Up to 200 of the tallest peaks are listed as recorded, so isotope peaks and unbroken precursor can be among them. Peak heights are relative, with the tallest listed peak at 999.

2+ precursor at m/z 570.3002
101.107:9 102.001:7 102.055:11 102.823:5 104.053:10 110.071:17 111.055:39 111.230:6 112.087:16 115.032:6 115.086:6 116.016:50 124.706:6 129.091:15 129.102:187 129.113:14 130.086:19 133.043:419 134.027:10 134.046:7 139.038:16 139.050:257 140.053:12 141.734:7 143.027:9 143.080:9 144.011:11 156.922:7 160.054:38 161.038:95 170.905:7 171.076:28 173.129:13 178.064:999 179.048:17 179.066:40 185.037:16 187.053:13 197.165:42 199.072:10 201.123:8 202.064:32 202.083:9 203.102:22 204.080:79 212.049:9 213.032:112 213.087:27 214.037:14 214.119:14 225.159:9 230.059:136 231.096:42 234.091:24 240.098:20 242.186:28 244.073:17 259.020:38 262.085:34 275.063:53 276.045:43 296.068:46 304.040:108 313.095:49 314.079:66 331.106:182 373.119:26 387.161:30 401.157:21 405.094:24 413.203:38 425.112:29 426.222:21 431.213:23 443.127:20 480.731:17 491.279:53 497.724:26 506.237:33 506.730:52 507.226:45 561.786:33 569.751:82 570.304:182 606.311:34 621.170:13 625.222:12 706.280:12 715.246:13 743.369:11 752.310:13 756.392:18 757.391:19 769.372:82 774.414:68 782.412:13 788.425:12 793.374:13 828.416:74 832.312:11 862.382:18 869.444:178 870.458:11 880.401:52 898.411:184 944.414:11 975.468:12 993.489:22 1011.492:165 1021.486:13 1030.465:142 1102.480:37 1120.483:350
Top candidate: KLEYDSGSLK
Estimated probability: 90%
Monoisotopic mass: 1138.5870 Da
Intensity explained: 18%
Observed mass: 1138.586 Da
Peak labels: 101.107 a(1)+, 102.055 E immonium, 129.102 y(1)-H2O+, 130.086 y(1)-NH3+, 225.159 b(2)-NH3+, 242.186 b(2)+, 491.279 y(5)+, 561.786 precursor-NH3++, 570.304 precursor++, 606.311 y(6)+, 769.372 y(7)+, 793.374 b(7)+, 862.382 b(8)-H2O+, 880.401 b(8)+, 898.411 y(8)+, 975.468 b(9)-H2O+, 993.489 b(9)+, 1011.492 y(9)+

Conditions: Protease used: trypsin. Instrument for these spectra: Orbitrap Fusion Lumos.